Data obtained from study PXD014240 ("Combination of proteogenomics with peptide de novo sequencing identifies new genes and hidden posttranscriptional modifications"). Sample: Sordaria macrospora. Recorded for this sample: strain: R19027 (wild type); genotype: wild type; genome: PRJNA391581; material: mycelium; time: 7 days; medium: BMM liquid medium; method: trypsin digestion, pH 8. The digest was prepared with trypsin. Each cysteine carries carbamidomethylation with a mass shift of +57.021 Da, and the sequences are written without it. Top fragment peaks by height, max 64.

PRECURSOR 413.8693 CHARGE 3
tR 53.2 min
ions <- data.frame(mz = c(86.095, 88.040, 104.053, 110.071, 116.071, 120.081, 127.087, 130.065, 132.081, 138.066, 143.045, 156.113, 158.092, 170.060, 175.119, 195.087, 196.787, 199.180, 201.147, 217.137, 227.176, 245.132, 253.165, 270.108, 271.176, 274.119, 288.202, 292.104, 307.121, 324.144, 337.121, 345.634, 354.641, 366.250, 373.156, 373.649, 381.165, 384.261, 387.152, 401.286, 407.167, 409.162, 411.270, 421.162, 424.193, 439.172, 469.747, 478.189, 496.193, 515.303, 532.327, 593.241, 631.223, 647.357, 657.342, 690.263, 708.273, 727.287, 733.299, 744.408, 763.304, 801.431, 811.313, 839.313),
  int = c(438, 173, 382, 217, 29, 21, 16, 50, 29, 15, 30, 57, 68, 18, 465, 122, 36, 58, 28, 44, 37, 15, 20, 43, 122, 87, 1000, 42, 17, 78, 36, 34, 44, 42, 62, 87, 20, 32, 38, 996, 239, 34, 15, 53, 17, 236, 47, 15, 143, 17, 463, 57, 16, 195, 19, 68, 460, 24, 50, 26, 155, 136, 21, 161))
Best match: DWHGPDMLLR, 99%
Formula: C55H82N16O15S | Explained intensity: 87% | Cleavages seen: 8 of 9 | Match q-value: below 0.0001 | Protein: Histidine--tRNA ligase, mitochondrial (SMACR_05873, A0A8S8ZJA7) | Protein positions: 87-96 | Taxon: Sordaria macrospora | Observed mass: 1238.586 Da | Order not shown by the fragments: D1-W2
Peak identities: y2 at 288.202; y3 at 401.286; y1 at 175.119; y4 at 532.327; b6 at 708.273; imm(L/I) at 86.095; imm(M) at 104.053; internal HGPD at 407.167; b3 at 439.172; imm(H) at 110.071; y5 at 647.357; a1 at 88.040; b7 at 839.313; b4 at 496.193; y7 at 801.431; y2-NH3 at 271.176; internal HG at 195.087; a2 at 274.119; internal WH at 324.144; b6-H2O at 690.263; y1-NH3 at 158.092; internal LL-CO at 199.180; b5 at 593.241; b3-H2O at 421.162; y8^2+ at 469.747; internal ML-CO at 217.137; b6^2+ at 354.641; internal GPD at 270.108; internal LL at 227.176; b6-H2O^2+ at 345.634; y3-NH3 at 384.261; y3^2+ at 201.147; y6 at 744.408; a7 at 811.313; internal WHG at 381.165; y4-NH3 at 515.303; internal ML at 245.132